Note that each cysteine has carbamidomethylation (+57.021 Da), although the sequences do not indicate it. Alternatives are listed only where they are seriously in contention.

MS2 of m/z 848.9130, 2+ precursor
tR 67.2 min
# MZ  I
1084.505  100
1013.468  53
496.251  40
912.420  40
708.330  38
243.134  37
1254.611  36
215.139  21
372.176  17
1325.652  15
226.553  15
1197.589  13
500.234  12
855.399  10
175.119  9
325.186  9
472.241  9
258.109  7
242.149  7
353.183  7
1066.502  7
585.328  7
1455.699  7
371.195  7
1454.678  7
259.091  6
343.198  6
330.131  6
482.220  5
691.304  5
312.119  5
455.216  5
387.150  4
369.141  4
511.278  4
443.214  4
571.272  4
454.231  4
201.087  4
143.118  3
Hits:
* LEEAGIATGFPDGTYR - secure, 99%
Mods: none | Chemical formula: C75H113N19O26 | Calculated monoisotopic mass: 1695.8104 Da | Precursor error: +0.6 ppm | Matched intensity: 89% | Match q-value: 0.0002 | Residues whose order the peaks leave open: L1-E2, P11-D12, G13-Y15
Fragment annotation: 175.119 is y1, 201.087 is int. EA, 215.139 is a2, 242.149 is int. AGI, 243.134 is b2, 258.109 is int. EAG, 259.091 is int. EE, 312.119 is int. EEA-H2O, 330.131 is int. EEA, 343.198 is int. GIAT, 371.195 is int. EAGI, 372.176 is b3, 387.150 is int. EEAG, 443.214 is b4, 472.241 is a5, 482.220 is b5-H2O, 496.251 is y4, 500.234 is b5, 691.304 is y6-NH3, 708.330 is y6, 855.399 is y7, 912.420 is y8, 1013.468 is y9, 1066.502 is y10-H2O, 1084.505 is y10, 1197.589 is y11, 1254.611 is y12, 1325.652 is y13, 1454.678 is y14

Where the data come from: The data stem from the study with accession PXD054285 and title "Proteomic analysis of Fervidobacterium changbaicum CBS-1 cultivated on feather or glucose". The sample was sourced from Fervidobacterium changbaicum. Conditions of this sample: strain: CBS-1; genome: CP026721. Proteolytic enzyme: trypsin. The spectra were recorded on Orbitrap Exploris 480.